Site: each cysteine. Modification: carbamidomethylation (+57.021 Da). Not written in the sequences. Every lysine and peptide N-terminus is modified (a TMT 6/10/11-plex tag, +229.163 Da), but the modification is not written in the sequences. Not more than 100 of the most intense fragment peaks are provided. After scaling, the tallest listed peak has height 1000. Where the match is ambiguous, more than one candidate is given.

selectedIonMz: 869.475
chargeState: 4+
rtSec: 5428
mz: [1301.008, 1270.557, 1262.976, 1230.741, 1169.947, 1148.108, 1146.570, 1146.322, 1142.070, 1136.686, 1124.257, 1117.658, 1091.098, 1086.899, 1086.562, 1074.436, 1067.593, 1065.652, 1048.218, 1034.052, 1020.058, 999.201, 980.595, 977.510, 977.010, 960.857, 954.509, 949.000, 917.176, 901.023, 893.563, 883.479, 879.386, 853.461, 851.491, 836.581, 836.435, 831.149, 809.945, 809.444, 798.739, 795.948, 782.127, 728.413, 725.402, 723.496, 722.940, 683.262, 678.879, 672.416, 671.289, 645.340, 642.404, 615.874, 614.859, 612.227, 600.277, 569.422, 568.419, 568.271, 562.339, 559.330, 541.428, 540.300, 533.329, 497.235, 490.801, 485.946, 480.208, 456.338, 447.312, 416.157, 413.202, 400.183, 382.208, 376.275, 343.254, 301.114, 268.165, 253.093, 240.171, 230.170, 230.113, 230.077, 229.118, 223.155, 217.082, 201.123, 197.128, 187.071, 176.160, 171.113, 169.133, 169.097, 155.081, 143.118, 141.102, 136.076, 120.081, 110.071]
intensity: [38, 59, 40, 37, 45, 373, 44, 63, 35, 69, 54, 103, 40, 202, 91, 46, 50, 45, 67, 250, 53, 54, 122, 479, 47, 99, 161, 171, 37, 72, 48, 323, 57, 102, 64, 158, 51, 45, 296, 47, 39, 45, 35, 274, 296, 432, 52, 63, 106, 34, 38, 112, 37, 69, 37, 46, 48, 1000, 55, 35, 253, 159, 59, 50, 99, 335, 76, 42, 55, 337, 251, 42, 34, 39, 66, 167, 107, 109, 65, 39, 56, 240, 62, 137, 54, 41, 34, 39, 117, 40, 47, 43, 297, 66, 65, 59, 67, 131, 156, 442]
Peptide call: SAEGAPQKEVYFMGLIDILTQYDAK
Confidence: 99%
Not ruled out: n/a
Modifications: only the fixed ones
Theoretical neutral mass: 3473.8725 Da
Intensity explained: 36%
Labelled peaks: [(376.275, "y1"), (447.312, "y2"), (562.339, "y3"), (725.402, "y4"), (853.461, "y5"), (954.509, "y6"), (1067.593, "y7"), (645.340, "b5"), (678.879, "b9^2+"), (728.413, "b10^2+"), (809.945, "b11^2+"), (883.479, "b12^2+"), (949.000, "b13^2+"), (977.510, "b14^2+"), (1034.052, "b15^2+"), (1148.108, "b17^2+"), (836.435, "y5-17"), (120.081, "immonium F"), (136.076, "immonium Y"), (230.170, "whole tag")]

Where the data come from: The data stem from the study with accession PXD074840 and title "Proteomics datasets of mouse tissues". The specimen is from Mus musculus. Conditions of this sample: strain: C57BL/6N; sex: male and female mixed in TMT set. The proteins underwent trypsin digestion. Measured on Orbitrap Exploris 240 (HCD).